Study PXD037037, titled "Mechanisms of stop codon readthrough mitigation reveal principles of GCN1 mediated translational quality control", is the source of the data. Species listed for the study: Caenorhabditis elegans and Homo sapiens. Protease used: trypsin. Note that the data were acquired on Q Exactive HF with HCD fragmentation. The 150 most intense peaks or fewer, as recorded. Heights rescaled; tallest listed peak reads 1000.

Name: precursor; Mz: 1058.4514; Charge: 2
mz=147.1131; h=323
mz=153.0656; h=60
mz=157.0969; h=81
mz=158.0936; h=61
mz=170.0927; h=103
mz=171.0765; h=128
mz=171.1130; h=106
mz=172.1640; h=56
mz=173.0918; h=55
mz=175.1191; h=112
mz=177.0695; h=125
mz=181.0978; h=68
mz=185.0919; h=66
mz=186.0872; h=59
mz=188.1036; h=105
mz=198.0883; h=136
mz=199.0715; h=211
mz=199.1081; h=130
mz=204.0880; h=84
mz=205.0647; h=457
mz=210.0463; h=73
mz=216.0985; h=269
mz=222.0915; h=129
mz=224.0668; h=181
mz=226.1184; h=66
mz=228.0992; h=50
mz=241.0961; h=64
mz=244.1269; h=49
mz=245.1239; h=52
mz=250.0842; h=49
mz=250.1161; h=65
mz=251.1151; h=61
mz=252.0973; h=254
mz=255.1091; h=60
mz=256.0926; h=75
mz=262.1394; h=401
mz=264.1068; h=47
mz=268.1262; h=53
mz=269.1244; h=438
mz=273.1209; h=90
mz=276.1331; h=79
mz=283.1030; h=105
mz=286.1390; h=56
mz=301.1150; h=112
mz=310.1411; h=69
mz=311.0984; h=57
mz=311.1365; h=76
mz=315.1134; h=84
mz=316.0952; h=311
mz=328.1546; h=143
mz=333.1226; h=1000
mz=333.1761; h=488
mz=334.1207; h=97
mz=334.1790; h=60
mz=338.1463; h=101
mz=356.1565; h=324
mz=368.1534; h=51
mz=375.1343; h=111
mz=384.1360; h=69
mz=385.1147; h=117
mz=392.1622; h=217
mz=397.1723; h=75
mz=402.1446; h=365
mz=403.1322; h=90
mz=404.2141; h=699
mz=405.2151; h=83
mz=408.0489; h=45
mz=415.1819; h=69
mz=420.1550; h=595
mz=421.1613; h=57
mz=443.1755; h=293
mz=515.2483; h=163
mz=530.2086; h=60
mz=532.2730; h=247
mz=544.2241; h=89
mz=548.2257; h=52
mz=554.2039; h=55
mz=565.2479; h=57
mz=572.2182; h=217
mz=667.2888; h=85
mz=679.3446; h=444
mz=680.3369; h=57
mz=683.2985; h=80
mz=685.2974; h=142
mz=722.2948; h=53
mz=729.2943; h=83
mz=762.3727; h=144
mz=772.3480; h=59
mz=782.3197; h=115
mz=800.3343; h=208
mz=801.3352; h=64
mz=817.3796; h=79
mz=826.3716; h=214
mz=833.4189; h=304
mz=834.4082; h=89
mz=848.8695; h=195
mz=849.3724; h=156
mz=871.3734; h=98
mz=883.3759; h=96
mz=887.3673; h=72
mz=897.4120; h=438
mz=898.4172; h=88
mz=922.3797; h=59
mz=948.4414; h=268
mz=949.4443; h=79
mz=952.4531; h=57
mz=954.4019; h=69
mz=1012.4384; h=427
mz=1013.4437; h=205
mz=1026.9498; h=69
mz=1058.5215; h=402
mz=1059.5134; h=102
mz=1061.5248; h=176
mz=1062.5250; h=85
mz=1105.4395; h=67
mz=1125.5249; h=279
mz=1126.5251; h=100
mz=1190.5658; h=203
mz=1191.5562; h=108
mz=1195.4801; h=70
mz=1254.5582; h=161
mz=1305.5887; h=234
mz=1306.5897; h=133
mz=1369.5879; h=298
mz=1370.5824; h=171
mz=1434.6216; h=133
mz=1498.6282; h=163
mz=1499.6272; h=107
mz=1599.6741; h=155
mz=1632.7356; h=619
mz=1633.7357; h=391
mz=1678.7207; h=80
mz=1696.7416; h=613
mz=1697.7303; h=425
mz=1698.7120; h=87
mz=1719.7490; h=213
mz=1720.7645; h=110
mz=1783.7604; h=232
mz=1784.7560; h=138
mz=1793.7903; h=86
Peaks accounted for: 147.1131 y1 +K, 262.1394 y2 +D, 333.1761 y3 +A, 404.2141 y4 +A, 532.2730 y5 +Q, 679.3446 y6 +F, 826.3716 y7 +M[+15.9949], 897.4120 y8 +A, 1012.4384 y9 +D, 1125.5249 y10 +L, 1254.5582 y11 +E, 1369.5879 y12 +D, 685.2974 y12²⁺, 1498.6282 y13 +E, 1599.6741 y14 +T, 800.3343 y14²⁺, 1696.7416 y15 +P, 848.8695 y15²⁺, 1783.7604 y16 +S, 205.0647 b2 +M[+15.9949]G, 333.1226 b3 +Q, 420.1550 b4 +S, 244.1269 y2-H2O, 515.2483 y5-NH3, 762.3727 y7-CH4SO, 833.4189 y8-CH4SO, 948.4414 y9-CH4SO, 1061.5248 y10-CH4SO, 1190.5658 y11-CH4SO, 1305.5887 y12-CH4SO, 1632.7356 y15-CH4SO, 1678.7207 y15-H2O, 883.3759 y16-H2O²⁺, 269.1244 b3-CH4SO, 315.1134 b3-H2O, 316.0952 b3-NH3, 356.1565 b4-CH4SO, 402.1446 b4-H2O, 403.1322 b4-NH3, 683.2985 b7-CH4SO, 729.2943 b7-H2O, 177.0695 a2, 392.1622 a4, 157.0969 int(SP-CO), 158.0936 int(GQ-CO), 171.1130 int(PT-CO), 181.0978 int(PT-H2O), 185.0919 int(SP), 186.0872 int(GQ), 188.1036 int(QS-CO), 198.0883 int(QS-H2O), 199.1081 int(PT), 216.0985 int(QS), 255.1091 int(GQS-H2O), 268.1262 int(SPT-H2O), 273.1209 int(GQS), 276.1331 int(FQ), 286.1390 int(SPT), 415.1819 int(SPTE), 443.1755 int(PTED), 572.2182 int(PTEDE), 334.1790 y3 M+1, 405.2151 y4 M+1, 421.1613 b4 M+1, 849.3724 y15²⁺ M+1, 898.4172 y8 M+1, 949.4443 y9-CH4SO M+1, 1013.4437 y9 M+1, 1062.5250 y10-CH4SO M+1, 1126.5251 y10 M+1, 1306.5897 y12-CH4SO M+1, 1370.5824 y12 M+1, 1499.6272 y13 M+1, 1633.7357 y15-CH4SO M+1, 1784.7560 y16 M+1
Leading candidate: M[+15.9949]GQSPTEDELDAM[+15.9949]FQAADK (very high, 99%)
Elemental formula: C86H134N22O36S2; Cleavages seen: 17 of 18